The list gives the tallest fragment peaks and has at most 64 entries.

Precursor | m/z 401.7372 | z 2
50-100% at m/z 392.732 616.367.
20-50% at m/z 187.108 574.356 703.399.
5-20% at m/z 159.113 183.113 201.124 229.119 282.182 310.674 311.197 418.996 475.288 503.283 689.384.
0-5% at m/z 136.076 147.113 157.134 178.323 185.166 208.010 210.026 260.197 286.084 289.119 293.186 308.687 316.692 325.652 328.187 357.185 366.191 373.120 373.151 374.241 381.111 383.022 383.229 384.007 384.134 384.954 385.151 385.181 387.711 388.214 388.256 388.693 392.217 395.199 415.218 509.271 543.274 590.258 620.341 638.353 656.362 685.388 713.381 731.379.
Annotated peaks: y1 147.113, y2 260.197, y3 388.256, y4 503.283, y5 616.367, y5^2+ 308.687, y6 703.399, b2 187.108, b4 415.218, b5 543.274, b6 656.362, y6-18 685.388, b3-18 282.182, b6-18 638.353, a2 159.113, precursor-18^2+ 392.732, int SL-18 183.113, int SL 201.124, int LD 229.119
Assignment: VSLDQIK [0.98]
Mods: none
Error: +0.3 ppm
Share of listed intensity explained: 64%
Bond coverage: 6 of 6
Observed mass: 801.460 Da

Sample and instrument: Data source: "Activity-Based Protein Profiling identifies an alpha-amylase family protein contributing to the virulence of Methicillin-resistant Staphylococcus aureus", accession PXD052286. The analysed material came from Staphylococcus aureus. Conditions of this sample: strain: USA300 JE2; material: cells; medium: tryptic soy agar with 100 mM MgCl2; time: 24 h growth; extract: streptavidin enrichment of probe-labelled proteins. Protein cleavage by trypsin. Spectra were acquired by CID fragmentation; the instrument was LTQ Orbitrap.